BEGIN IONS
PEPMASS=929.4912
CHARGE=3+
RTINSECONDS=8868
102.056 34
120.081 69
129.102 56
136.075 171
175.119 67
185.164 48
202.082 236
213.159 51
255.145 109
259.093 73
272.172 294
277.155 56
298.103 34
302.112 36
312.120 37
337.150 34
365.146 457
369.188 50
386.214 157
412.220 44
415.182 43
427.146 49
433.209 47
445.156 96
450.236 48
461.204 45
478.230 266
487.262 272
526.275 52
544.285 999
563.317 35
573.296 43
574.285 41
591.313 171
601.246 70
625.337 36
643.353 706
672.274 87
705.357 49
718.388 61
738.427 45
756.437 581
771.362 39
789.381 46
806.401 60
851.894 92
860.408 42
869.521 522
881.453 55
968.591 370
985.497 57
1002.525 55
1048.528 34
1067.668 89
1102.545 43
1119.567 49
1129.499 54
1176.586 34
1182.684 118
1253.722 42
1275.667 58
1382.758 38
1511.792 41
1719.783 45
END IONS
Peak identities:
102.06 E immonium
136.08 Y immonium
175.12 y1
185.16 int VL-CO
202.08 b2
213.16 int VL
255.15 y2-NH3
259.09 int EE
272.17 y2
277.16 int YL
337.15 a3
365.15 b3
369.19 y3-NH3
386.21 y3
415.18 int GVEE
445.16 int EEAD
450.24 a4
461.20 b4-NH3
478.23 b4
487.26 y4
526.28 y5-H2O
544.29 y5
563.32 a5
573.30 b5-H2O
574.29 b5-NH3
591.31 b5
625.34 y6-H2O
643.35 y6
705.36 b6
738.43 y7-H2O
756.44 y7
789.38 b7-NH3
806.40 b7
869.52 y8
968.59 y9
1048.53 b9
1067.67 y10
1102.55 b10-NH3
1119.57 b10
1176.59 b11
1182.68 y11
1253.72 y12
1275.67 b12
1382.76 y13
1511.79 y14
Matches:
* SNYLLNTT(+27.99)IAGVEEADVVLLVGTNPR	high, 85%
Modified residues: formylation on T8 | Formula: C122H200N32O42 | Intensity explained: 87% | Bonds covered: 23 of 25 | Protein match: NADH-ubiquinone oxidoreductase 75 kDa subunit, mitochondrial (Ndufs1, Q91VD9) | Protein positions: 383-408 | Precursor neutral mass: 2785.452 Da | Order taken from the database: S1-N2, T8-I9

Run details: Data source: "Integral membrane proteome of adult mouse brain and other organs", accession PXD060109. Biological source: Mus musculus. Sample details: genotype: wild type; material: heart; extract: integral membrane fraction (carbonate-extracted); time: adult. The proteins had been digested by trypsin.